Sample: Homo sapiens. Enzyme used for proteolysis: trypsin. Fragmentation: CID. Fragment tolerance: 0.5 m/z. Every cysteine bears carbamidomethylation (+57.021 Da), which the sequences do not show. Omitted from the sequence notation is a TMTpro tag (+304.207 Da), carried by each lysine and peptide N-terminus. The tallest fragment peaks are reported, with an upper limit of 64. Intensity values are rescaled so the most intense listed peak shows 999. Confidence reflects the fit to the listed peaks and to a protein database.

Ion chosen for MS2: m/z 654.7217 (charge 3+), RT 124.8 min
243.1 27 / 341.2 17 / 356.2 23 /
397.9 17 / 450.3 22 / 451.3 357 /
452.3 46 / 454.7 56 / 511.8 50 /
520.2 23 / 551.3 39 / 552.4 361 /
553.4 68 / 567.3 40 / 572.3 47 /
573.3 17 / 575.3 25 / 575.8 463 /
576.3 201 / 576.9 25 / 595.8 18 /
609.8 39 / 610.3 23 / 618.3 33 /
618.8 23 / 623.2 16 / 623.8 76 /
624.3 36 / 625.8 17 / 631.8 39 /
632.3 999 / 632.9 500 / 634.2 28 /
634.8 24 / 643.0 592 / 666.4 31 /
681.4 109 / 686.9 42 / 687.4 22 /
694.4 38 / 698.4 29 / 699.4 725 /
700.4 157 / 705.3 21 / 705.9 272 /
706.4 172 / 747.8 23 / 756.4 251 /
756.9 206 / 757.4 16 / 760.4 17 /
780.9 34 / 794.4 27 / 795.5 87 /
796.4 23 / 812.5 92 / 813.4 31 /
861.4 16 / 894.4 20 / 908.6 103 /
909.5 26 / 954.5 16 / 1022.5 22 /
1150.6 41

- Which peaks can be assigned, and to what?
  y1 +K (451.3); y2 +T (552.4); y3 +F (699.4); y4 +I (812.5); b3 +TFI (666.4); b4 +E (795.5); b5 +I (908.6); b5++ (454.7); b6 +N (1022.5); b6++ (511.8); b7 +Q (1150.6); b7++ (575.8); b8++ +I (632.3); b10++ +FT (756.4); y3-H2O (681.4); y4-H2O (794.4); b9++ or y9++ (705.9); y1 M+1 (452.3); y3 M+1 (700.4); b4 M+1 (796.4); y4 M+1 (813.4); b5 M+1 (909.5)

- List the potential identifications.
  TFIEINQIFTK
Probability: 0.99

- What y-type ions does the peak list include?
  y1, y2, y3 and y4.

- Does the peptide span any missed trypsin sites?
  Missed cleavages: none.

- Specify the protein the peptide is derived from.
  Solute carrier family 2, facilitated glucose transporter member 5 (SLC2A5, P22732), residues 467 to 477.

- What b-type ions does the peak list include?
  b3, b4, b5, b6, b7, b8 and b10.